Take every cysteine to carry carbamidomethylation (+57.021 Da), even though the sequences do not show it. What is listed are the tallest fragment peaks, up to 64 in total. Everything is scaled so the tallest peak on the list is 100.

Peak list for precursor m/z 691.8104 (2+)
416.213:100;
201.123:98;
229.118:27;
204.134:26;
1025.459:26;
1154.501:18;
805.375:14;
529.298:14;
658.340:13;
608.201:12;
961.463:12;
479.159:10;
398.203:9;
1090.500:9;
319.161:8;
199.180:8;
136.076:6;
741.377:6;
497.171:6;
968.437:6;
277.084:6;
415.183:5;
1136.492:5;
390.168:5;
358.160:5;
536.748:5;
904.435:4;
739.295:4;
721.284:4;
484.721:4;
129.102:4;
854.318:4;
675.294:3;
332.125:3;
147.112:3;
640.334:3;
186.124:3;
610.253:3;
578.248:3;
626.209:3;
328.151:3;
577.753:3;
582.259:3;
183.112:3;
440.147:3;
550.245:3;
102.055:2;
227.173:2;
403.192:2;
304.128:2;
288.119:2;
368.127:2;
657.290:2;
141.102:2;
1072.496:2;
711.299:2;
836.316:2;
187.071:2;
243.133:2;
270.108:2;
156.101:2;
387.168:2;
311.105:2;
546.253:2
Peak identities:
416.21 y4
201.12 a2
229.12 b2
204.13 y2
1025.46 y9
1154.50 y10
805.38 y7
529.30 y5
658.34 y6
961.46 y9-CH4SO
398.20 y4-H2O
1090.50 y10-CH4SO
319.16 y3
136.08 Imm-Y
741.38 y7-CH4SO
497.17 internal EGYM(+15.99)
968.44 y8
277.08 internal M(+15.99)E
415.18 b4
1136.49 y10-H2O
390.17 internal M(+15.99)EL
358.16 b3
904.44 y8-CH4SO
484.72 y8^2
129.10 y1-H2O
854.32 b7
147.11 y1
640.33 y6-H2O
186.12 y2-H2O
578.25 b5
577.75 y10^2
440.15 internal YM(+15.99)E
550.25 a5
102.06 Imm-E
403.19 y7^2
368.13 internal GYM(+15.99)
836.32 b7-H2O
187.07 internal EG
243.13 internal IE
270.11 internal PDG
311.11 internal YM(+15.99)
Sequences that fit:
  DIEGYM(+15.99)ELPDGK, probability 99%
PTMs: oxidation on M6; Bonds covered: 10 of 11; Neutral mass: 1381.606 Da

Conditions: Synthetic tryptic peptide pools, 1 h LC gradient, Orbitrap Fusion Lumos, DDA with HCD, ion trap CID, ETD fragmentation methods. Recorded for this sample: run type: standard; material: synthetic tryptic peptide pool. Fragment ions were generated by HCD. Material: synthetic peptides.